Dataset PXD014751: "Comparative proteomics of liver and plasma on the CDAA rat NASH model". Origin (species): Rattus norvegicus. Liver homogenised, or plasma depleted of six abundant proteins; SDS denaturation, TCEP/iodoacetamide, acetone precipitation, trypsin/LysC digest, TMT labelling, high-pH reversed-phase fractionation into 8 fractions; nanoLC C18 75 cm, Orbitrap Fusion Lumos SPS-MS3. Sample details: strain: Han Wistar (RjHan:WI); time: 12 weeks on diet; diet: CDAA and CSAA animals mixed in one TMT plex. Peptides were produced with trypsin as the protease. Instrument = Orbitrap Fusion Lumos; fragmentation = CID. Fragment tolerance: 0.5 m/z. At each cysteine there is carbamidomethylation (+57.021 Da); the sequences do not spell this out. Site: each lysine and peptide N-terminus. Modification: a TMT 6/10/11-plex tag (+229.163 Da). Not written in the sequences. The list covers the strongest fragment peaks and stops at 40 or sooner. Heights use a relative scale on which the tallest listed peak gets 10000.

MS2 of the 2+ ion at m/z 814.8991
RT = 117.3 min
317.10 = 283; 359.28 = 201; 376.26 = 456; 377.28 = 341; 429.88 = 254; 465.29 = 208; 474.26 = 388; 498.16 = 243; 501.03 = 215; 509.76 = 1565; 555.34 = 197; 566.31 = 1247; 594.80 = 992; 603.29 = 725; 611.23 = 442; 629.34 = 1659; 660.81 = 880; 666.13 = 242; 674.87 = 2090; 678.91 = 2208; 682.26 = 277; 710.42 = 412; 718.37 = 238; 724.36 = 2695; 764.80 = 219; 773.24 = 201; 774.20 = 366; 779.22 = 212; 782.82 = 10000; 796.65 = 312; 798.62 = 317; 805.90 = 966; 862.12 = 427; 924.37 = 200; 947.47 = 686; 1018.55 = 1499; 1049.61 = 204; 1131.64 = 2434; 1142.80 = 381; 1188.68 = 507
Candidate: THSYGTAAIGCVY - confident, 99%
Modified residues: only the fixed ones; Molecular formula: C69[13C]4H110N17[15N]O22S; Cleavages seen: 8 of 12; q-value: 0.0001; Protein match: NADH dehydrogenase [ubiquinone] 1 alpha subcomplex subunit 11 (Ndufa11, Q80W89); Residues whose order the peaks leave open: T1-S3, G5-A7
Peak assignments:
498.16  y4
611.23  y5
682.26  y6
555.34  b3
718.37  b4
947.47  b7
474.26  b7++
1018.55  b8
509.76  b8++
1131.64  b9
566.31  b9++
1188.68  b10
594.80  b10++
674.87  b11++
724.36  b12++
805.90  parent-H2O++